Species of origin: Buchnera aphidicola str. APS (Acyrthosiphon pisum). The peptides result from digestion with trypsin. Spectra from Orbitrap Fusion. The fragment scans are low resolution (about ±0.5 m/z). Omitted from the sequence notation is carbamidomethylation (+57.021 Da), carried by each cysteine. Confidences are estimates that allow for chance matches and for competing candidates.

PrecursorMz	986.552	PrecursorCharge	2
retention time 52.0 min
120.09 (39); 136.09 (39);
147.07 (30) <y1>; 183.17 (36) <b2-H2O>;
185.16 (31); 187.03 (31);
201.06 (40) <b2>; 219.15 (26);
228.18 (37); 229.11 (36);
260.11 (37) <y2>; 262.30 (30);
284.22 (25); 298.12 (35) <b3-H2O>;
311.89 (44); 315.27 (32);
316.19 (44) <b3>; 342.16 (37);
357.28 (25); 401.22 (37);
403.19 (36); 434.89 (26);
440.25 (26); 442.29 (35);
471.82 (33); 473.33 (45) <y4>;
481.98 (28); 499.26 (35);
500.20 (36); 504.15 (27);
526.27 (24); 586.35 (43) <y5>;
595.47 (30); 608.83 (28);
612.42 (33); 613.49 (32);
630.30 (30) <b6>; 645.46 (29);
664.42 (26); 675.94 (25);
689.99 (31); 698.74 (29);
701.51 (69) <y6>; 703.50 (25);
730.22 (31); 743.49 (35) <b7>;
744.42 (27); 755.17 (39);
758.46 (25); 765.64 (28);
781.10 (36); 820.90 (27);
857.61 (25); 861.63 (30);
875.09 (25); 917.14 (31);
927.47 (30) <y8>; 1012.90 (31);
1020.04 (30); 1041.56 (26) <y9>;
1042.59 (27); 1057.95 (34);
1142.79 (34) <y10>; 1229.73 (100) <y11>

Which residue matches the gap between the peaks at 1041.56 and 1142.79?
Peak-to-peak difference 101.23; matches threonine (T), residue mass 101.05.

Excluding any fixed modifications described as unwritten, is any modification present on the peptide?
Negative.

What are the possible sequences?
1) LSDLSNLSTNIIDLNVLK: 99%